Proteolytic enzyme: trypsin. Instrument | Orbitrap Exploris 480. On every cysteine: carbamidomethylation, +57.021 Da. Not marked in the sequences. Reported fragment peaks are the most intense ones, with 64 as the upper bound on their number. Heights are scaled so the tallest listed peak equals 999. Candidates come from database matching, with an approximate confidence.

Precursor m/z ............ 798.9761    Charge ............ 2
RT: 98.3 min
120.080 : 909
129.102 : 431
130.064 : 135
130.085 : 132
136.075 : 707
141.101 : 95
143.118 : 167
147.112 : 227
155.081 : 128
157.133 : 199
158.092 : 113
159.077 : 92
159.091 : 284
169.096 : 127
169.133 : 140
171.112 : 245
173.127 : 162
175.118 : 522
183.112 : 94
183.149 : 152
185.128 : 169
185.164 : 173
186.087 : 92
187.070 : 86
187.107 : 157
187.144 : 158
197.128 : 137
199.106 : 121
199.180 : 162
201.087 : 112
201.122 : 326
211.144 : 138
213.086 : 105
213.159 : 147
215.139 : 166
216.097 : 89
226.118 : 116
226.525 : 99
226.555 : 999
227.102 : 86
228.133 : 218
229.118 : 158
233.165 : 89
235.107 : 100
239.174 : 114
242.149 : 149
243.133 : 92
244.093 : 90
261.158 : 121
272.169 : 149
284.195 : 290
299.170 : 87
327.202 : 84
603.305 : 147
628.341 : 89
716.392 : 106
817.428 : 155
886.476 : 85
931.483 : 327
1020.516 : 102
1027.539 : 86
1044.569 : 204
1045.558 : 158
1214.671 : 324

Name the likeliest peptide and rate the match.
LGLVGLINTLAQEGAK (prob. 90%)

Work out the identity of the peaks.
129.102: y1-H2O | 931.483: y9 | 201.122: y2-NH3 | 1214.671: y12 | 284.195: b3 | 171.112: b2 | 147.112: y1 | 1044.569: y10 | 143.118: a2 | 817.428: y8 | 603.305: y6 | 130.085: y1-NH3 | 716.392: y7 | 1027.539: y10-NH3 | 327.202: internal GLVG

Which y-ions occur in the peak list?
y1, y6, y7, y8, y9, y10 and y12.